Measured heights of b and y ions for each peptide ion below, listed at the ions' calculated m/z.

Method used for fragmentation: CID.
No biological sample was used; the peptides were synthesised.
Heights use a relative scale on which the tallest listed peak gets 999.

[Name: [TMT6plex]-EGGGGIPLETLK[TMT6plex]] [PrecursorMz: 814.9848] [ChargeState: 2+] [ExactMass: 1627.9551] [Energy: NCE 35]
| m/z (Th) | Intensity | label |
| ---: | ---: | ---: |
| 359.213 | 70 | b1 |
| 376.276 | 160 | y1 |
| 416.234 | 30 | b2 |
| 473.256 | 40 | b3 |
| 489.360 | 70 | y2 |
| 530.277 | 40 | b4 |
| 587.299 | 350 | b5 |
| 590.407 | 200 | y3 |
| 700.383 | 619 | b6 |
| 719.450 | 80 | y4 |
| 797.435 | 30 | b7 |
| 832.534 | 30 | y5 |
| 910.520 | 70 | b8 |
| 929.587 | 999 | y6 |
| 1039.562 | 150 | b9 |
| 1042.671 | 40 | y7 |
| 1099.692 | 40 | y8 |
| 1140.610 | 60 | b10 |
| 1156.714 | 40 | y9 |
| 1213.735 | 40 | y10 |
| 1253.694 | 90 | b11 |
| 1270.757 | 140 | y11 |
END

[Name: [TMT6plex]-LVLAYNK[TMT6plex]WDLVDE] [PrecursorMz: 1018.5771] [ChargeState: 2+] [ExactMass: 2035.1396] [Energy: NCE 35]
| m/z (Th) | Intensity | label |
| ---: | ---: | ---: |
| 343.254 | 60 | b1 |
| 442.323 | 110 | b2 |
| 555.407 | 100 | b3 |
| 626.444 | 100 | b4 |
| 630.908 | 80 | b7^2 |
| 723.947 | 80 | b8^2 |
| 781.461 | 999 | b9^2 |
| 789.507 | 50 | b5 |
| 838.003 | 390 | b10^2 |
| 887.537 | 400 | b11^2 |
| 903.550 | 30 | b6 |
| 945.050 | 809 | b12^2 |
| 1133.604 | 30 | y7 |
| 1247.647 | 50 | y8 |
| 1260.808 | 30 | b7 |
| 1410.710 | 60 | y9 |
| 1446.887 | 10 | b8 |
| 1481.747 | 60 | y10 |
| 1594.831 | 50 | y11 |
| 1693.900 | 30 | y12 |
END

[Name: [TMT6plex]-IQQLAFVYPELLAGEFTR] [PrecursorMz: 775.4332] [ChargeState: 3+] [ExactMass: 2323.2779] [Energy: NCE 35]
| m/z (Th) | Intensity | label |
| ---: | ---: | ---: |
| 276.167 | 57 | y2 |
| 340.672 | 114 | y6^2 |
| 343.254 | 29 | b1 |
| 423.235 | 114 | y3 |
| 471.313 | 29 | b2 |
| 518.277 | 14 | y9^2 |
| 552.278 | 314 | y4 |
| 566.803 | 214 | y10^2 |
| 599.371 | 43 | b3 |
| 609.299 | 999 | y5 |
| 648.335 | 243 | y11^2 |
| 680.336 | 428 | y6 |
| 697.869 | 114 | y12^2 |
| 712.456 | 71 | b4 |
| 783.493 | 171 | b5 |
| 793.420 | 185 | y7 |
| 806.922 | 14 | y14^2 |
| 863.464 | 29 | y15^2 |
| 906.504 | 57 | y8 |
| 930.561 | 171 | b6 |
| 991.523 | 29 | y17^2 |
| 1029.629 | 428 | b7 |
| 1035.547 | 43 | y9 |
| 1132.600 | 457 | y10 |
| 1192.693 | 514 | b8 |
| 1295.663 | 100 | y11 |
| 1394.731 | 14 | y12 |
END

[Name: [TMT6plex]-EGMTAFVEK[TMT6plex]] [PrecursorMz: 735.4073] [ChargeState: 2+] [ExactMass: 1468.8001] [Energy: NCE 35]
| m/z (Th) | Intensity | label |
| ---: | ---: | ---: |
| 359.213 | 320 | b1 |
| 376.276 | 889 | y1 |
| 416.234 | 320 | b2 |
| 462.274 | 30 | y6^2 |
| 505.318 | 609 | y2 |
| 547.275 | 490 | b3 |
| 556.305 | 70 | y8^2 |
| 604.387 | 689 | y3 |
| 648.322 | 500 | b4 |
| 719.360 | 599 | b5 |
| 751.455 | 699 | y4 |
| 822.492 | 529 | y5 |
| 866.428 | 689 | b6 |
| 923.540 | 739 | y6 |
| 965.496 | 559 | b7 |
| 1054.580 | 160 | y7 |
| 1094.539 | 999 | b8 |
| 1111.602 | 759 | y8 |
END

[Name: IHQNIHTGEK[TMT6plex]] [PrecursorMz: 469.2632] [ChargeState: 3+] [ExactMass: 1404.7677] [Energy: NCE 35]
| m/z (Th) | Intensity | label |
| ---: | ---: | ---: |
| 251.150 | 479 | b2 |
| 303.672 | 21 | b5^2 |
| 332.197 | 94 | y4^2 |
| 372.201 | 187 | b6^2 |
| 376.276 | 114 | y1 |
| 379.209 | 52 | b3 |
| 400.727 | 166 | y5^2 |
| 422.725 | 219 | b7^2 |
| 451.236 | 187 | b8^2 |
| 457.269 | 562 | y6^2 |
| 493.252 | 31 | b4 |
| 505.318 | 83 | y2 |
| 514.290 | 94 | y7^2 |
| 515.757 | 73 | b9^2 |
| 562.340 | 291 | y3 |
| 578.320 | 999 | y8^2 |
| 606.336 | 94 | b5 |
| 646.849 | 104 | y9^2 |
| 663.387 | 250 | y4 |
| 743.395 | 31 | b6 |
| 800.446 | 42 | y5 |
END